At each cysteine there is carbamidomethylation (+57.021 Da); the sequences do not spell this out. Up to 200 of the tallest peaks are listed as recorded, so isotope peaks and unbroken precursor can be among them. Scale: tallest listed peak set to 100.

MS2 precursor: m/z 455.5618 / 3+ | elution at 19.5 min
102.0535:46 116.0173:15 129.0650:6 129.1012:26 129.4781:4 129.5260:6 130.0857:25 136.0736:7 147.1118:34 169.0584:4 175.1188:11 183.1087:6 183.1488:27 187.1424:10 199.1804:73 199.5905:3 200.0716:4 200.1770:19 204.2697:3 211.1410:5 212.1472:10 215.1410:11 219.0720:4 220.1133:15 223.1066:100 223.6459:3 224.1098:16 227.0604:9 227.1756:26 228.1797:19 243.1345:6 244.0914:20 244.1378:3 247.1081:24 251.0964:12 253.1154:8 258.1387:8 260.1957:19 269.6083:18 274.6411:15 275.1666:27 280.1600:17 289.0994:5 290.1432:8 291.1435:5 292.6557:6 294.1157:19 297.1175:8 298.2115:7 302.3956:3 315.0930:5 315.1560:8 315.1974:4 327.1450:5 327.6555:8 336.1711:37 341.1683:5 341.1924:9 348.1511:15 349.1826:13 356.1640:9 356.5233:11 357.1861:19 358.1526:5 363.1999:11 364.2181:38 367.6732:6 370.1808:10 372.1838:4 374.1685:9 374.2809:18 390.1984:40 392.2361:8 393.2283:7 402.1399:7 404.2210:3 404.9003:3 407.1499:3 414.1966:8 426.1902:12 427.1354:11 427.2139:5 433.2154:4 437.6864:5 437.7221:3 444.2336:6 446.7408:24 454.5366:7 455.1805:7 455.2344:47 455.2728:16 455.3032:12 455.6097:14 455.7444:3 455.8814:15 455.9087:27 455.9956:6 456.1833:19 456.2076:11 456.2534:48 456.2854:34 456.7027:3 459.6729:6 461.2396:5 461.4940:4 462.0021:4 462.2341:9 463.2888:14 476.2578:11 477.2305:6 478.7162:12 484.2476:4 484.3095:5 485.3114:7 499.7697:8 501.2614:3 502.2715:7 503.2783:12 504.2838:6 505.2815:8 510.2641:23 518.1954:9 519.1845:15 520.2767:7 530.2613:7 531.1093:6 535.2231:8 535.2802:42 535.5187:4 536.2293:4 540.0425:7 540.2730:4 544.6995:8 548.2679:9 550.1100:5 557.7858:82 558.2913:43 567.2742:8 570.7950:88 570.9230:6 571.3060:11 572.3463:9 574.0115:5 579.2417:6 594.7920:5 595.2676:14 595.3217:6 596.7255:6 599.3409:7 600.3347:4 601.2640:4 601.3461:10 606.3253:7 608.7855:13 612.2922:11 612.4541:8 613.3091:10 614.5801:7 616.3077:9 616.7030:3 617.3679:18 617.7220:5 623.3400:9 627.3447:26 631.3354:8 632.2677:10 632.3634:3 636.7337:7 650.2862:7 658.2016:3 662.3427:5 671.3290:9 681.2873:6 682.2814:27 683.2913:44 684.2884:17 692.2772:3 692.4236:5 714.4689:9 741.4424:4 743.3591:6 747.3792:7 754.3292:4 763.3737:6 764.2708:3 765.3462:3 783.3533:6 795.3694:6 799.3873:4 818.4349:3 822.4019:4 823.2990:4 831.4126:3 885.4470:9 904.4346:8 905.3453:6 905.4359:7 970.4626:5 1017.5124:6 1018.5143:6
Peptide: SYPLSEGQLDQK (very high, 99%)
Modified residues: none | Molecular formula: C59H93N15O22 | Intensity explained: 26% | Organism: Homo sapiens | Measured neutral mass: 1363.664 Da | Peptide ends: one end was not made by the enzyme | Residues whose order the peaks leave open: S1-Y2, E6-G7
What each peak is: [(102.05, "Imm-E"), (129.10, "y(1)-H2O+"), (130.09, "y(1)-NH3+"), (136.07, "Imm-Y"), (147.11, "y(1)+"), (223.11, "a(2)+"), (224.11, "a(2)+ isotope"), (243.13, "y(4)-H2O++"), (258.14, "y(2)-NH3+"), (275.17, "y(2)+"), (336.17, "y(6)-NH3++"), (348.15, "b(3)+"), (372.18, "y(3)-H2O+"), (390.20, "y(3)+"), (414.20, "GQLD internal"), (427.21, "PLSE internal"), (461.24, "b(4)+"), (503.28, "y(4)+"), (504.28, "y(4)+ isotope"), (530.26, "b(5)-H2O+"), (548.27, "b(5)+"), (557.79, "y(10)++"), (558.29, "y(10)++ isotope"), (612.29, "PLSEGQ internal"), (631.34, "y(5)+"), (671.33, "y(6)-NH3+"), (799.39, "y(7)-H2O+"), (904.43, "y(8)+"), (905.44, "y(8)+ isotope"), (1017.51, "y(9)+"), (1018.51, "y(9)+ isotope")]

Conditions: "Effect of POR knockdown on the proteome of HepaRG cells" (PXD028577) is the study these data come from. The sample was obtained from Homo sapiens. Protease for the digest: trypsin. Instrument for these spectra: 6550 iFunnel Q-TOF LC/MS.